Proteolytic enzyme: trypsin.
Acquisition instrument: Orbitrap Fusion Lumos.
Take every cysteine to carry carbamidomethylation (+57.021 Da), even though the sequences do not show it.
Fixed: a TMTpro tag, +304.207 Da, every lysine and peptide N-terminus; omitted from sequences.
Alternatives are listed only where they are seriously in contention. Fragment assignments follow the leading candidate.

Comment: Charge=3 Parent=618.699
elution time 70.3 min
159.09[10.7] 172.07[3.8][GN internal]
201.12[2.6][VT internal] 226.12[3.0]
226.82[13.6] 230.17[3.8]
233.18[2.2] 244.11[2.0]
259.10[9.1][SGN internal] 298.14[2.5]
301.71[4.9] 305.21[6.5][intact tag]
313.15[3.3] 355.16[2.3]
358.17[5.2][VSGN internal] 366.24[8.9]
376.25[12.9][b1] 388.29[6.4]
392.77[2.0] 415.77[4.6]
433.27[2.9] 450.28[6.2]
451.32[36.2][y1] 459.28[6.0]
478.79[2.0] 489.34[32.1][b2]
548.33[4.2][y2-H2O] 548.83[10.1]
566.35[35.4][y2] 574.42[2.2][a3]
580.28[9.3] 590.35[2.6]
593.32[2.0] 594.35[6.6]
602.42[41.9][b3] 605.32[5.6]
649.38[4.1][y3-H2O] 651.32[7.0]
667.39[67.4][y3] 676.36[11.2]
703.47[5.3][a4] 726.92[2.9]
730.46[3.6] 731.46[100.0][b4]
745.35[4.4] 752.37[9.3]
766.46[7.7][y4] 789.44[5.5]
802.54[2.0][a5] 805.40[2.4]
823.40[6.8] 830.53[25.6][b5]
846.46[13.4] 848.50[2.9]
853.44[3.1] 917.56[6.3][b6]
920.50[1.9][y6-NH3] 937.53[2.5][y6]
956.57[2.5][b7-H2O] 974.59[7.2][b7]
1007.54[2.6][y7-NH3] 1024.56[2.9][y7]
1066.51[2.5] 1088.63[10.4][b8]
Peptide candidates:
#1 ALLEVSGNVTDK, 99%
Modifications: only the fixed ones; Calculated monoisotopic mass: 1853.0755 Da; Cleavages seen: 11 of 11; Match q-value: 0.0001; Order not shown by the fragments: none